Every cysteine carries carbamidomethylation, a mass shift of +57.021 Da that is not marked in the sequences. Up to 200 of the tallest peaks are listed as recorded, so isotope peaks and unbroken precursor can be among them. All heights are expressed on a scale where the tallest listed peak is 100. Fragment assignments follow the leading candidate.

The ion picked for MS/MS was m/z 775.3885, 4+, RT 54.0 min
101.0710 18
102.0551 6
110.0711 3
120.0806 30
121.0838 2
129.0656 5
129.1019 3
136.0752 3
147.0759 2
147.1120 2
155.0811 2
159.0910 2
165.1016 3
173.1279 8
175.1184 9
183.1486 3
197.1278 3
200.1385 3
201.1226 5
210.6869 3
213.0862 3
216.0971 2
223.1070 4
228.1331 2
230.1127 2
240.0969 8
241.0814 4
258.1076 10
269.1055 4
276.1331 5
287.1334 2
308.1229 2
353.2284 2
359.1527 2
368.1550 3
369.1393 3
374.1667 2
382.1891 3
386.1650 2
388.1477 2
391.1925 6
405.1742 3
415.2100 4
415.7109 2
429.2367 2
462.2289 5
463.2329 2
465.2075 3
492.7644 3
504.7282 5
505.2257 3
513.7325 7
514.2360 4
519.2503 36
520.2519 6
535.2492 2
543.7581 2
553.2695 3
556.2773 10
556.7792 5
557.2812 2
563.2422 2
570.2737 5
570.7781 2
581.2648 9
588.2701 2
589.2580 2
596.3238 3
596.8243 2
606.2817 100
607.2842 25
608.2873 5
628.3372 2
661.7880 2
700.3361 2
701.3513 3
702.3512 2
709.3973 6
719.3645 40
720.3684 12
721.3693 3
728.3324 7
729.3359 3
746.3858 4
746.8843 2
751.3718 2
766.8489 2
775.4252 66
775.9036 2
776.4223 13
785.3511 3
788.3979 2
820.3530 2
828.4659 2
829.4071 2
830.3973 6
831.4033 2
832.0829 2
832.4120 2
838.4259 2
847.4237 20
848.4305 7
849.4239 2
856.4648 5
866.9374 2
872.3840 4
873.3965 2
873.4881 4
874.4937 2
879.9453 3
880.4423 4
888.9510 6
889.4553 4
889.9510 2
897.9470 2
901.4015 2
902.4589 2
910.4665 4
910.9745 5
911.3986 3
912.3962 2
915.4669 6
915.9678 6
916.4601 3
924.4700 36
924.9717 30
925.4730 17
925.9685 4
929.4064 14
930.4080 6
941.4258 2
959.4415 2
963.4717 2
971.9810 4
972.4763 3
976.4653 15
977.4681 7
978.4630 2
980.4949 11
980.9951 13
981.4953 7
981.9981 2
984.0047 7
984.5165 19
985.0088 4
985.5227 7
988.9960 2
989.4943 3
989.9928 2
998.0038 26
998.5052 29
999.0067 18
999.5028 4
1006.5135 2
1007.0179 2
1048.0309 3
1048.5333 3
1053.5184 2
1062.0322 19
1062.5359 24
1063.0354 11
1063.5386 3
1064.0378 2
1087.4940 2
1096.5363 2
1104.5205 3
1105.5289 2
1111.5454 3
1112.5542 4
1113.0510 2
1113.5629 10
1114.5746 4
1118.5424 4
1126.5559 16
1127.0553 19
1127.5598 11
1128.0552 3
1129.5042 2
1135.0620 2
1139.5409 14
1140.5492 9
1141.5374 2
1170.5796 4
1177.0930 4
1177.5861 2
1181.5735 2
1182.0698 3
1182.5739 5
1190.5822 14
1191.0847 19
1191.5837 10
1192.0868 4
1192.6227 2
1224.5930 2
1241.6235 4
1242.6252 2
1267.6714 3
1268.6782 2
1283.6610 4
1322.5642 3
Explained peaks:
m/z 175.1184: y1 +R
m/z 391.1925: y3 +SE
m/z 462.2289: y4 +A
m/z 519.2503: y5 +G
m/z 606.2817: y6 +S
m/z 719.3645: y7 +I
m/z 847.4237: y8 +Q
m/z 976.4653: y9 +E
m/z 1104.5205: y10 +Q
m/z 980.4949: y18^2+
m/z 201.1226: b2 +SL
m/z 581.2648: b5 +ENH
m/z 728.3324: b6 +F
m/z 785.3511: b7 +G
m/z 872.3840: b8 +S
m/z 929.4064: b9 +G
m/z 465.2075: b9^2+
m/z 513.7325: b10^2+ +P
m/z 1139.5409: b11 +I
m/z 570.2737: b11^2+
m/z 746.3858: b14^2+ +PVR
m/z 838.4259: b16^2+ +PS
m/z 888.9510: b17^2+ +T
m/z 924.4700: b18^2+ +A
m/z 998.0038: b19^2+ +F
m/z 1062.0322: b20^2+ +Q
m/z 1126.5559: b21^2+ +E
m/z 751.3718: b21^3+
m/z 1190.5822: b22^2+ +Q
m/z 287.1334: y2-NH3
m/z 374.1667: y3-NH3
m/z 223.1070: y4-NH3^2+
m/z 588.2701: y6-H2O
m/z 589.2580: y6-NH3
m/z 701.3513: y7-H2O
m/z 829.4071: y8-H2O
m/z 830.3973: y8-NH3
m/z 415.2100: y8-H2O^2+
m/z 959.4415: y9-NH3
m/z 1087.4940: y10-NH3
m/z 543.7581: y10-H2O^2+
m/z 971.9810: y18-NH3^2+
m/z 1177.0930: y23-H2O^2+
m/z 911.3986: b9-H2O
m/z 504.7282: b10-H2O^2+
m/z 879.9453: b17-H2O^2+
m/z 880.4423: b17-NH3^2+
m/z 915.4669: b18-H2O^2+
m/z 988.9960: b19-H2O^2+
m/z 989.4943: b19-NH3^2+
m/z 1053.5184: b20-NH3^2+
m/z 1181.5735: b22-H2O^2+
m/z 1182.0698: b22-NH3^2+
m/z 173.1279: a2
m/z 553.2695: a5
m/z 700.3361: a6
m/z 1111.5454: a11
m/z 129.0656: internal GA
m/z 155.0811: internal GP
m/z 197.1278: internal PV
m/z 216.0971: internal SGA
m/z 230.1127: internal QE-CO
m/z 240.0969: internal QE-H2O
m/z 258.1076: internal QE
m/z 276.1331: internal FQ
m/z 353.2284: internal PVR
m/z 368.1550: internal QEQ-H2O
m/z 386.1650: internal QEQ
m/z 405.1742: internal FQE
m/z 101.0710: Q immonium
m/z 102.0551: E immonium
m/z 110.0711: H immonium
m/z 120.0806: F immonium
m/z 121.0838: F immonium iso1
m/z 415.7109: y8-H2O^2+ iso1
m/z 463.2329: y4 iso1
m/z 505.2257: b10-H2O^2+ iso1
m/z 514.2360: b10^2+ iso1
m/z 520.2519: y5 iso1
m/z 570.7781: b11^2+ iso1
m/z 607.2842: y6 iso1
m/z 608.2873: y6 iso2
m/z 702.3512: y7-H2O iso1
m/z 720.3684: y7 iso1
m/z 721.3693: y7 iso2
m/z 729.3359: b6 iso1
m/z 746.8843: b14^2+ iso1
m/z 831.4033: y8-NH3 iso1
m/z 832.4120: y8-NH3 iso2
m/z 848.4305: y8 iso1
m/z 889.4553: b17^2+ iso1
m/z 889.9510: b17^2+ iso2
m/z 912.3962: b9-H2O iso1
m/z 915.9678: b18-H2O^2+ iso1
m/z 924.9717: b18^2+ iso1
m/z 925.4730: b18^2+ iso2
m/z 925.9685: b18^2+ iso3
m/z 930.4080: b9 iso1
m/z 972.4763: y18-NH3^2+ iso1
m/z 977.4681: y9 iso1
m/z 978.4630: y9 iso2
m/z 980.9951: y18^2+ iso1
m/z 981.4953: y18^2+ iso2
m/z 981.9981: y18^2+ iso3
m/z 989.9928: b19-NH3^2+ iso1
m/z 998.5052: b19^2+ iso1
m/z 999.0067: b19^2+ iso2
m/z 999.5028: b19^2+ iso3
m/z 1062.5359: b20^2+ iso1
m/z 1063.0354: b20^2+ iso2
m/z 1063.5386: b20^2+ iso3
m/z 1105.5289: y10 iso1
m/z 1127.0553: b21^2+ iso1
m/z 1127.5598: b21^2+ iso2
m/z 1128.0552: b21^2+ iso3
m/z 1140.5492: b11 iso1
m/z 1177.5861: y23-H2O^2+ iso1
m/z 1182.5739: b22-NH3^2+ iso1
m/z 1191.0847: b22^2+ iso1
m/z 1191.5837: b22^2+ iso2
m/z 1192.0868: b22^2+ iso3
First choice: SLENHFGSGPIPVRPSTAFQEQISGASER
Match confidence: almost certain, 99%
Other contenders: n/a
Theoretical neutral mass: 3097.5217 Da | Precursor error: +1.0 ppm | Share of listed intensity explained: 75% | Bond coverage: 21 of 28 | Source protein: Glutamate dehydrogenase (LOC116298534, A0A6P8ICS6) | Location: 455-483 | Order not fixed by the main ion series: S1-L2, E3-H5, P12-R14, P15-S16, S27-E28

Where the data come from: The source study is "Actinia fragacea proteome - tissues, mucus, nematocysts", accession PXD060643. The biological material was derived from Actinia fragacea. Proteins were subjected to digestion with trypsin. Tandem mass spectra were obtained on Q Exactive HF.